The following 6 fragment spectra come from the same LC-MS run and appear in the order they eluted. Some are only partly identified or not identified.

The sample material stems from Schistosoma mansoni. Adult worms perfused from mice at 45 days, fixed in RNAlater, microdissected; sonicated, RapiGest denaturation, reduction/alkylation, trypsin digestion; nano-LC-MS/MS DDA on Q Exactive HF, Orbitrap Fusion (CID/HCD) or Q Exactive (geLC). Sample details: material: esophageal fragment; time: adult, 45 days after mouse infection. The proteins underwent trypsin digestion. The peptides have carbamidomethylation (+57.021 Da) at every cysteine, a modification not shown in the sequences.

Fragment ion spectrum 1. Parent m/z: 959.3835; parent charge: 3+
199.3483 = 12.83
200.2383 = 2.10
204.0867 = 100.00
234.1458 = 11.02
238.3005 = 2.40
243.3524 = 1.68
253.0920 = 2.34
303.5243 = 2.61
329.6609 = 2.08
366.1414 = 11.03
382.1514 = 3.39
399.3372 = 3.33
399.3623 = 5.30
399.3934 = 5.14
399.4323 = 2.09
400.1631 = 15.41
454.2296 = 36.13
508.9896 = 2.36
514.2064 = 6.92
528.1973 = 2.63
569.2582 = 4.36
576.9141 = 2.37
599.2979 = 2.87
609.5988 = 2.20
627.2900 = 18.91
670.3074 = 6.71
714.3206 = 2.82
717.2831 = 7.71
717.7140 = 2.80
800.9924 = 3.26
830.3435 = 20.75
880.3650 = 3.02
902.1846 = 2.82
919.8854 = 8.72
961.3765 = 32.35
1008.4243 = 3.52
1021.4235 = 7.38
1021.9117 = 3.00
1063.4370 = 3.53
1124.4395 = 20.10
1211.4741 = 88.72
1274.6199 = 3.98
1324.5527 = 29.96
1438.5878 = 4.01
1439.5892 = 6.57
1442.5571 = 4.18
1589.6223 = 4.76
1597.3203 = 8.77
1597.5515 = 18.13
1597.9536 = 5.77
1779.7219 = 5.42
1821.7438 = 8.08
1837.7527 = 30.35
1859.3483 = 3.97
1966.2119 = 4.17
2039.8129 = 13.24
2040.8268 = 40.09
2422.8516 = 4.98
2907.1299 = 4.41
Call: FDHNISYMCTDGYSK, glycosylated (about 1038 Da of glycan, composition uncertain)
Est. probability: 0.90
Not ruled out: none found
Matched peaks:
199.3483 = 12.83 (none)
200.2383 = 2.10 (none)
204.0867 = 100.00 (oxonium HexNAc)
234.1458 = 11.02 (y(2))
238.3005 = 2.40 (none)
243.3524 = 1.68 (none)
253.0920 = 2.34 (internal-DH)
303.5243 = 2.61 (none)
329.6609 = 2.08 (none)
366.1414 = 11.03 (oxonium HexHexNAc)
382.1514 = 3.39 (b(3)-H2O)
399.3372 = 3.33 (none)
399.3623 = 5.30 (none)
399.3934 = 5.14 (none)
399.4323 = 2.09 (none)
400.1631 = 15.41 (b(3))
454.2296 = 36.13 (y(4))
508.9896 = 2.36 (none)
514.2064 = 6.92 (b(4))
528.1973 = 2.63 (oxonium Hex2HexNAc)
569.2582 = 4.36 (y(5))
576.9141 = 2.37 (none)
599.2979 = 2.87 (a(5))
609.5988 = 2.20 (none)
627.2900 = 18.91 (b(5))
670.3074 = 6.71 (y(6))
714.3206 = 2.82 (b(6))
717.2831 = 7.71 (none)
717.7140 = 2.80 (none)
800.9924 = 3.26 (none)
830.3435 = 20.75 (y(7))
880.3650 = 3.02 (none)
902.1846 = 2.82 (none)
919.8854 = 8.72 (none)
961.3765 = 32.35 (y(8))
1008.4243 = 3.52 (b(8))
1021.4235 = 7.38 (none)
1021.9117 = 3.00 (none)
1063.4370 = 3.53 (none)
1124.4395 = 20.10 (y(9))
1211.4741 = 88.72 (y(10))
1274.6199 = 3.98 (none)
1324.5527 = 29.96 (y(11))
1438.5878 = 4.01 (y(12))
1439.5892 = 6.57 (y(12) isotope)
1442.5571 = 4.18 (none)
1589.6223 = 4.76 (none)
1597.3203 = 8.77 (none)
1597.5515 = 18.13 (none)
1597.9536 = 5.77 (none)
1779.7219 = 5.42 (none)
1821.7438 = 8.08 (none)
1837.7527 = 30.35 (Y0)
1859.3483 = 3.97 (none)
1966.2119 = 4.17 (none)
2039.8129 = 13.24 (none)
2040.8268 = 40.09 (Y1)
2422.8516 = 4.98 (none)
2907.1299 = 4.41 (none)

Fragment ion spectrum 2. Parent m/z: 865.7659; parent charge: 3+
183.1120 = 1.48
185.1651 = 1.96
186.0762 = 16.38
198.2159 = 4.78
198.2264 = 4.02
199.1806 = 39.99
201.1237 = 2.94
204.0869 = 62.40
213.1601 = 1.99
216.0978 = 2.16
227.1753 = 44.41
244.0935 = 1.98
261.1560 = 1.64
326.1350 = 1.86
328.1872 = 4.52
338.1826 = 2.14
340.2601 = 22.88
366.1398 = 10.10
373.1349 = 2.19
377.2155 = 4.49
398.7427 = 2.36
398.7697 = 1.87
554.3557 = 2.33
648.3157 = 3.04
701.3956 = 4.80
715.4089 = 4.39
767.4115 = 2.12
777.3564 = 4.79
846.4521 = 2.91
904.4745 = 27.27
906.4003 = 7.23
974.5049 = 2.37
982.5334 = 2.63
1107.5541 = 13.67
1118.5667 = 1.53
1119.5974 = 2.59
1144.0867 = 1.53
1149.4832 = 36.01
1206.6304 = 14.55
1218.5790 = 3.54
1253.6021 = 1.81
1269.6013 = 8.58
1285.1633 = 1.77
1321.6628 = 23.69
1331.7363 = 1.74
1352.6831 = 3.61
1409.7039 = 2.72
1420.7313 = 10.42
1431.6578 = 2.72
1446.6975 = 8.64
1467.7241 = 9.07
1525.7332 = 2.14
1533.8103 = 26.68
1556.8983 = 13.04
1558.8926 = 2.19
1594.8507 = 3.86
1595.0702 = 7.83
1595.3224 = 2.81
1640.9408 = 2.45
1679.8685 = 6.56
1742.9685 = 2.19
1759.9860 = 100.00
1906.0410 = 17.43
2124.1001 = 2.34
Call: IILVDSSKPN(+1038.38)LTTR
Est. probability: 0.90
Not ruled out: none found
Share of listed intensity explained: 54%
Bond coverage: 5 of 13
Matched peaks:
183.1120 = 1.48 (none)
185.1651 = 1.96 (internal-LV-CO)
186.0762 = 16.38 (oxonium HexNAc-H2O)
198.2159 = 4.78 (none)
198.2264 = 4.02 (none)
199.1806 = 39.99 (a(2))
201.1237 = 2.94 (none)
204.0869 = 62.40 (oxonium HexNAc)
213.1601 = 1.99 (internal-LV)
216.0978 = 2.16 (none)
227.1753 = 44.41 (b(2))
244.0935 = 1.98 (none)
261.1560 = 1.64 (none)
326.1350 = 1.86 (none)
328.1872 = 4.52 (internal-LVD)
338.1826 = 2.14 (none)
340.2601 = 22.88 (b(3))
366.1398 = 10.10 (oxonium HexHexNAc)
373.1349 = 2.19 (none)
377.2155 = 4.49 (y(3))
398.7427 = 2.36 (none)
398.7697 = 1.87 (none)
554.3557 = 2.33 (b(5))
648.3157 = 3.04 (none)
701.3956 = 4.80 (y(6))
715.4089 = 4.39 (none)
767.4115 = 2.12 (none)
777.3564 = 4.79 (none)
846.4521 = 2.91 (none)
904.4745 = 27.27 (none)
906.4003 = 7.23 (none)
974.5049 = 2.37 (none)
982.5334 = 2.63 (none)
1107.5541 = 13.67 (none)
1118.5667 = 1.53 (none)
1119.5974 = 2.59 (none)
1144.0867 = 1.53 (Y4++)
1149.4832 = 36.01 (none)
1206.6304 = 14.55 (none)
1218.5790 = 3.54 (none)
1253.6021 = 1.81 (none)
1269.6013 = 8.58 (none)
1285.1633 = 1.77 (none)
1321.6628 = 23.69 (none)
1331.7363 = 1.74 (none)
1352.6831 = 3.61 (none)
1409.7039 = 2.72 (none)
1420.7313 = 10.42 (none)
1431.6578 = 2.72 (none)
1446.6975 = 8.64 (none)
1467.7241 = 9.07 (none)
1525.7332 = 2.14 (none)
1533.8103 = 26.68 (none)
1556.8983 = 13.04 (Y0)
1558.8926 = 2.19 (none)
1594.8507 = 3.86 (none)
1595.0702 = 7.83 (none)
1595.3224 = 2.81 (none)
1640.9408 = 2.45 (none)
1679.8685 = 6.56 (none)
1742.9685 = 2.19 (none)
1759.9860 = 100.00 (Y1)
1906.0410 = 17.43 (Y1+Fuc)
2124.1001 = 2.34 (none)

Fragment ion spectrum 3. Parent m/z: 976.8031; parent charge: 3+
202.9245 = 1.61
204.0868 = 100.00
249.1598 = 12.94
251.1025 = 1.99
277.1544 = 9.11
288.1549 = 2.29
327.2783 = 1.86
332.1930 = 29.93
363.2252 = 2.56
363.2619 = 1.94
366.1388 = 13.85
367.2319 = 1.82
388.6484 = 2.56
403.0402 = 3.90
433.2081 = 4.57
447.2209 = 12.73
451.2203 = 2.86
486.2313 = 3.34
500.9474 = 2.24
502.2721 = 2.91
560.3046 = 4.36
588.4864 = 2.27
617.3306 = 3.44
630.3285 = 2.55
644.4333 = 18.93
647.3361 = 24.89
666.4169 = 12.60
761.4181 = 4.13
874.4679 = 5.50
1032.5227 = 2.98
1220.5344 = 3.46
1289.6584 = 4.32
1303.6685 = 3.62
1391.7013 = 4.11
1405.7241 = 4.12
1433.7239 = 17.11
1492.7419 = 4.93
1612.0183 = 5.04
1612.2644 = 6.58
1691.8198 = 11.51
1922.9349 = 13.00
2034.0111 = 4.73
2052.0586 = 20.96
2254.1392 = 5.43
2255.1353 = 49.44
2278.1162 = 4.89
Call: IYSSLAQTDKANLSLDGQK plus an N-glycan near 876 Da; its composition is open
Est. probability: 0.90
Not ruled out: none found
Matched peaks:
202.9245 = 1.61 (none)
204.0868 = 100.00 (oxonium HexNAc)
249.1598 = 12.94 (a(2))
251.1025 = 1.99 (internal-YS)
277.1544 = 9.11 (b(2))
288.1549 = 2.29 (internal-SSL)
327.2783 = 1.86 (none)
332.1930 = 29.93 (y(3))
363.2252 = 2.56 (none)
363.2619 = 1.94 (none)
366.1388 = 13.85 (oxonium HexHexNAc)
367.2319 = 1.82 (none)
388.6484 = 2.56 (none)
403.0402 = 3.90 (none)
433.2081 = 4.57 (b(4)-H2O)
447.2209 = 12.73 (y(4))
451.2203 = 2.86 (b(4))
486.2313 = 3.34 (none)
500.9474 = 2.24 (none)
502.2721 = 2.91 (none)
560.3046 = 4.36 (y(5))
588.4864 = 2.27 (none)
617.3306 = 3.44 (b(6)-H2O)
630.3285 = 2.55 (none)
644.4333 = 18.93 (none)
647.3361 = 24.89 (y(6))
666.4169 = 12.60 (none)
761.4181 = 4.13 (none)
874.4679 = 5.50 (y(8))
1032.5227 = 2.98 (none)
1220.5344 = 3.46 (none)
1289.6584 = 4.32 (y(12))
1303.6685 = 3.62 (none)
1391.7013 = 4.11 (none)
1405.7241 = 4.12 (b(13))
1433.7239 = 17.11 (none)
1492.7419 = 4.93 (b(14))
1612.0183 = 5.04 (none)
1612.2644 = 6.58 (none)
1691.8198 = 11.51 (none)
1922.9349 = 13.00 (none)
2034.0111 = 4.73 (none)
2052.0586 = 20.96 (Y0)
2254.1392 = 5.43 (none)
2255.1353 = 49.44 (Y1)
2278.1162 = 4.89 (none)

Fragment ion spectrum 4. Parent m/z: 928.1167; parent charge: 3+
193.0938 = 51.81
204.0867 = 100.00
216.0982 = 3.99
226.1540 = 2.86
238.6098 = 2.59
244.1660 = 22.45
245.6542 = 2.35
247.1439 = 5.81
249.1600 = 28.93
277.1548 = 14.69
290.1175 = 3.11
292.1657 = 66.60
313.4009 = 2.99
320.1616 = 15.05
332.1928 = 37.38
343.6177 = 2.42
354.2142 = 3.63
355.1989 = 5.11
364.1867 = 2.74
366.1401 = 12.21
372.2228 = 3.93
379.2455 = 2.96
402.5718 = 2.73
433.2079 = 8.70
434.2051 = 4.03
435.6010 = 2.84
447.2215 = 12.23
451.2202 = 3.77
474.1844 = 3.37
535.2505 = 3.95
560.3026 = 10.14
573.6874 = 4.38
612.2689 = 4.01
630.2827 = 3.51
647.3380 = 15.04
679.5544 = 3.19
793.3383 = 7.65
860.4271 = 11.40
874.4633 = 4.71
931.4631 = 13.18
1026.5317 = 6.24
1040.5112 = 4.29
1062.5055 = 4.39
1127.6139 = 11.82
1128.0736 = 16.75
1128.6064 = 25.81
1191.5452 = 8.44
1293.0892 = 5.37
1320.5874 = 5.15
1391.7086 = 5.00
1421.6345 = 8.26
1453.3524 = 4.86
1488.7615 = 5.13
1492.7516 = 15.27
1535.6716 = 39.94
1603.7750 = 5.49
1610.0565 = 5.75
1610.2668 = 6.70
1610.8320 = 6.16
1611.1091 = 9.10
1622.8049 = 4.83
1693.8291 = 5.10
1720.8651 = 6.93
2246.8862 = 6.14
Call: IYSSLAQTDKAN(+730.26)LSLDGQK
Est. probability: 0.90
Not ruled out: none found
Share of listed intensity explained: 41%
Bond coverage: 9 of 18
Matched peaks:
193.0938 = 51.81 (none)
204.0867 = 100.00 (oxonium HexNAc)
216.0982 = 3.99 (none)
226.1540 = 2.86 (none)
238.6098 = 2.59 (none)
244.1660 = 22.45 (none)
245.6542 = 2.35 (none)
247.1439 = 5.81 (none)
249.1600 = 28.93 (a(2))
277.1548 = 14.69 (b(2))
290.1175 = 3.11 (none)
292.1657 = 66.60 (none)
313.4009 = 2.99 (none)
320.1616 = 15.05 (none)
332.1928 = 37.38 (y(3))
343.6177 = 2.42 (none)
354.2142 = 3.63 (none)
355.1989 = 5.11 (none)
364.1867 = 2.74 (b(3))
366.1401 = 12.21 (oxonium HexHexNAc)
372.2228 = 3.93 (none)
379.2455 = 2.96 (none)
402.5718 = 2.73 (none)
433.2079 = 8.70 (b(4)-H2O)
434.2051 = 4.03 (none)
435.6010 = 2.84 (none)
447.2215 = 12.23 (y(4))
451.2202 = 3.77 (b(4))
474.1844 = 3.37 (none)
535.2505 = 3.95 (none)
560.3026 = 10.14 (y(5))
573.6874 = 4.38 (none)
612.2689 = 4.01 (none)
630.2827 = 3.51 (none)
647.3380 = 15.04 (y(6))
679.5544 = 3.19 (none)
793.3383 = 7.65 (none)
860.4271 = 11.40 (none)
874.4633 = 4.71 (y(8))
931.4631 = 13.18 (none)
1026.5317 = 6.24 (Y0++)
1040.5112 = 4.29 (none)
1062.5055 = 4.39 (none)
1127.6139 = 11.82 (none)
1128.0736 = 16.75 (Y1++)
1128.6064 = 25.81 (none)
1191.5452 = 8.44 (none)
1293.0892 = 5.37 (none)
1320.5874 = 5.15 (none)
1391.7086 = 5.00 (none)
1421.6345 = 8.26 (none)
1453.3524 = 4.86 (none)
1488.7615 = 5.13 (y(14))
1492.7516 = 15.27 (b(14))
1535.6716 = 39.94 (none)
1603.7750 = 5.49 (none)
1610.0565 = 5.75 (none)
1610.2668 = 6.70 (none)
1610.8320 = 6.16 (none)
1611.1091 = 9.10 (none)
1622.8049 = 4.83 (none)
1693.8291 = 5.10 (none)
1720.8651 = 6.93 (b(16))
2246.8862 = 6.14 (none)

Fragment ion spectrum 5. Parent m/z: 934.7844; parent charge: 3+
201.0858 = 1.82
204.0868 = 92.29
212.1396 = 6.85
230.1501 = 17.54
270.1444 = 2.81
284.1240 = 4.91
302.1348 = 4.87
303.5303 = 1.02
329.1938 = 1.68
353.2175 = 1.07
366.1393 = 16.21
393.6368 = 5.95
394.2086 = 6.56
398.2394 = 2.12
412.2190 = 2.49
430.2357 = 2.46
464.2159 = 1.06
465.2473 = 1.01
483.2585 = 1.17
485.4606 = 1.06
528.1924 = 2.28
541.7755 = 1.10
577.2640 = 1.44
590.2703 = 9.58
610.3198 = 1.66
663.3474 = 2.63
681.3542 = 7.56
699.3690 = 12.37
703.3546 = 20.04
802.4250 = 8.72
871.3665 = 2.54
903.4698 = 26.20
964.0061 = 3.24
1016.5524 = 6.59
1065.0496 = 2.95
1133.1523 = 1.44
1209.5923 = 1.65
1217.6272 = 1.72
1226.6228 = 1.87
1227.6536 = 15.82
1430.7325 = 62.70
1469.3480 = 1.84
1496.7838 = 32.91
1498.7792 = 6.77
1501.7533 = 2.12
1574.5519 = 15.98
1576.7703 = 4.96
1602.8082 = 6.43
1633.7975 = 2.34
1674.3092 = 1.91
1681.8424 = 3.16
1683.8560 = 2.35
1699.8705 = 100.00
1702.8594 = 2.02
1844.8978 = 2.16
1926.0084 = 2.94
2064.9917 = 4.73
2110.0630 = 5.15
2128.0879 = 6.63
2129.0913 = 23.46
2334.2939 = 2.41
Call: EATKPTAPNITVLCTGPR with an N-glycan of about 876 Da, composition not settled
Est. probability: 0.90
Not ruled out: none found
Matched peaks:
201.0858 = 1.82 (b(2))
204.0868 = 92.29 (oxonium HexNAc)
212.1396 = 6.85 (internal-TK-H2O)
230.1501 = 17.54 (internal-TK)
270.1444 = 2.81 (internal-PTA)
284.1240 = 4.91 (b(3)-H2O)
302.1348 = 4.87 (b(3))
303.5303 = 1.02 (none)
329.1938 = 1.68 (y(3))
353.2175 = 1.07 (none)
366.1393 = 16.21 (oxonium HexHexNAc)
393.6368 = 5.95 (none)
394.2086 = 6.56 (none)
398.2394 = 2.12 (internal-ATKP)
412.2190 = 2.49 (b(4)-H2O)
430.2357 = 2.46 (b(4))
464.2159 = 1.06 (none)
465.2473 = 1.01 (none)
483.2585 = 1.17 (none)
485.4606 = 1.06 (none)
528.1924 = 2.28 (oxonium Hex2HexNAc)
541.7755 = 1.10 (none)
577.2640 = 1.44 (none)
590.2703 = 9.58 (y(5))
610.3198 = 1.66 (b(6)-H2O)
663.3474 = 2.63 (none)
681.3542 = 7.56 (b(7)-H2O)
699.3690 = 12.37 (b(7))
703.3546 = 20.04 (y(6))
802.4250 = 8.72 (y(7))
871.3665 = 2.54 (none)
903.4698 = 26.20 (y(8))
964.0061 = 3.24 (none)
1016.5524 = 6.59 (y(9))
1065.0496 = 2.95 (Y1++)
1133.1523 = 1.44 (none)
1209.5923 = 1.65 (none)
1217.6272 = 1.72 (none)
1226.6228 = 1.87 (none)
1227.6536 = 15.82 (y(11))
1430.7325 = 62.70 (none)
1469.3480 = 1.84 (none)
1496.7838 = 32.91 (b(14))
1498.7792 = 6.77 (none)
1501.7533 = 2.12 (none)
1574.5519 = 15.98 (none)
1576.7703 = 4.96 (none)
1602.8082 = 6.43 (none)
1633.7975 = 2.34 (none)
1674.3092 = 1.91 (none)
1681.8424 = 3.16 (none)
1683.8560 = 2.35 (none)
1699.8705 = 100.00 (none)
1702.8594 = 2.02 (none)
1844.8978 = 2.16 (none)
1926.0084 = 2.94 (Y0)
2064.9917 = 4.73 (none)
2110.0630 = 5.15 (none)
2128.0879 = 6.63 (none)
2129.0913 = 23.46 (Y1)
2334.2939 = 2.41 (none)

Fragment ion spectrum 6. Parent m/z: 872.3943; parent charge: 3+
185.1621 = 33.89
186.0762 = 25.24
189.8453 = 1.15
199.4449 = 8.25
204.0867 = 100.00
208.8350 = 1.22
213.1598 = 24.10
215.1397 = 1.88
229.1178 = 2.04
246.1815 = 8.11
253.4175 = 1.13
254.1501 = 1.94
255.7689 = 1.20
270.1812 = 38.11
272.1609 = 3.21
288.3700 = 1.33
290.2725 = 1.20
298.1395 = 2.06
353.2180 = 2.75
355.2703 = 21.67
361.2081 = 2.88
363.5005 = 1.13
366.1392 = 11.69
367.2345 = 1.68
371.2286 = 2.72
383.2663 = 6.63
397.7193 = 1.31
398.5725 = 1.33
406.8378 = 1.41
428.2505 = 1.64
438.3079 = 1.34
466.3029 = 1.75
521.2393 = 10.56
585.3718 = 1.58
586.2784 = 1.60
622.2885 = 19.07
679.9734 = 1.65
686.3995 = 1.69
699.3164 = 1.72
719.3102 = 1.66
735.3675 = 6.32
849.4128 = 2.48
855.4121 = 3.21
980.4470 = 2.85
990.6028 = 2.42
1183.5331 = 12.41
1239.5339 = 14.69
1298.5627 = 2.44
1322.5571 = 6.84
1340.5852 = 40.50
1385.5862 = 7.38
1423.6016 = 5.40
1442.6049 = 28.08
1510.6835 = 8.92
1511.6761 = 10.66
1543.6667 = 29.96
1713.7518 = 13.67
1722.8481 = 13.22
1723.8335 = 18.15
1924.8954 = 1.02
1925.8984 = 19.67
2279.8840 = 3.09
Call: unknown